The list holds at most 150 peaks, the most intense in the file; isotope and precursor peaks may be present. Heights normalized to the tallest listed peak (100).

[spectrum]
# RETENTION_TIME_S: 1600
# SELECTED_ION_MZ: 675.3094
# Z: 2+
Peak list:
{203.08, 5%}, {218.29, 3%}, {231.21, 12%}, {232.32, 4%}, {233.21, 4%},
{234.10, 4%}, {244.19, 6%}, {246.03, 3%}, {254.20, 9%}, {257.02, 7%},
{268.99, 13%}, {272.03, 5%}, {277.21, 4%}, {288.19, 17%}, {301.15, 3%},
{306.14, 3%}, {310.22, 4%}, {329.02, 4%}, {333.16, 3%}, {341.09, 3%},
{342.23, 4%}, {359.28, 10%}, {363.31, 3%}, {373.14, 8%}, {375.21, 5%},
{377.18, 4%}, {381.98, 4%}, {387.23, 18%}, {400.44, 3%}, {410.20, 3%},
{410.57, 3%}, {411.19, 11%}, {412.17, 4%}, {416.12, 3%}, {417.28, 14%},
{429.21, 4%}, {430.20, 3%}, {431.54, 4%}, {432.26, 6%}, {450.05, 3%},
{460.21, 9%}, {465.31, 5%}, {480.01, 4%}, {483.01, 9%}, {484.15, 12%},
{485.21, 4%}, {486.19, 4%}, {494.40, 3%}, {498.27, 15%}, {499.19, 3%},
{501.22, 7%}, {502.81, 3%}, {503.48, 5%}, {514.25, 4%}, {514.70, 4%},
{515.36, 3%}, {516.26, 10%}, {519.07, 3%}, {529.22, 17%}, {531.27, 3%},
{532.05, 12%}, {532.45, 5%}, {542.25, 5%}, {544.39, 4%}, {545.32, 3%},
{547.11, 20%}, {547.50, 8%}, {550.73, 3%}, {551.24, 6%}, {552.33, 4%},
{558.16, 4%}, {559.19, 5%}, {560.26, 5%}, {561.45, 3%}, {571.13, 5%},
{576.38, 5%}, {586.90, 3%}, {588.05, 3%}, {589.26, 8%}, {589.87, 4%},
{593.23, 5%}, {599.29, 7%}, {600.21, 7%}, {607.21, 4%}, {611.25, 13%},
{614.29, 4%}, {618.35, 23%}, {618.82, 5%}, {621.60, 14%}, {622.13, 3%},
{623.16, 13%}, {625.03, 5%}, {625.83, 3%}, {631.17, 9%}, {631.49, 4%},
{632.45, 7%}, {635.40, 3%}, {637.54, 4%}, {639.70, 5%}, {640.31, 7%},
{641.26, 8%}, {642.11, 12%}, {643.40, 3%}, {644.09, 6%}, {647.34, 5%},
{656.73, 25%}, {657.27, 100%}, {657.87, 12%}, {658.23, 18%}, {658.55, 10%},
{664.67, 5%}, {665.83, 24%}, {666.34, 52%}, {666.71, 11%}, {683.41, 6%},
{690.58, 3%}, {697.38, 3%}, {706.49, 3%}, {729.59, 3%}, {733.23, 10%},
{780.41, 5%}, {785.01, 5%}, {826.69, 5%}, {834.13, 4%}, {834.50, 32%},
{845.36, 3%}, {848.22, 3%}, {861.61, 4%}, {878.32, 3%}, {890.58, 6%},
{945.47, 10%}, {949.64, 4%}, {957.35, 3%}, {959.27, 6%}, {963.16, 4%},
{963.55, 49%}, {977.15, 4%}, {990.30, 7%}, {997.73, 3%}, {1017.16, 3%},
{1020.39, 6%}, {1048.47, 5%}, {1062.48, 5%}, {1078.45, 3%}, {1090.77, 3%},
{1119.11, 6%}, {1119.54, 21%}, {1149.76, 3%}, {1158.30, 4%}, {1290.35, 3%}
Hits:
- TEGVETDASSTPR	99%
Calculated monoisotopic mass: 1348.6107 Da | Error: -4.7 ppm | Precursor neutral mass: 1348.604 Da | Stretches of unproven order: T1-E2, T6-D7, S10-T11, P12-R13
Ion assignments: 460.21 [y4]; 547.50 [y5]; 618.35 [y6]; 834.50 [y8]; 963.55 [y9]; 1062.48 [y10]; 532.05 [y10^2+]; 1119.54 [y11]; 231.21 [b2]; 288.19 [b3]; 387.23 [b4]; 516.26 [b5]; 1078.45 [b11]; 254.20 [y2-H2O]; 529.22 [y5-H2O]; 945.47 [y9-H2O]; 498.27 [b5-H2O]; 599.29 [b6-H2O]; 359.28 [a4]; 666.34 [p-H2O^2+]; 499.19 [b5-H2O iso1]

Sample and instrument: The sample was taken from Prymnesium parvum. Conditions of this sample: strain: 12B1; material: lyophilized cell pellet; extract: tryptic peptides (urea/SDS lysate). The enzyme used for digestion was trypsin. Spectra were acquired by CID fragmentation; the instrument was Orbitrap Fusion. Expect fragment mass errors of up to 0.5 m/z.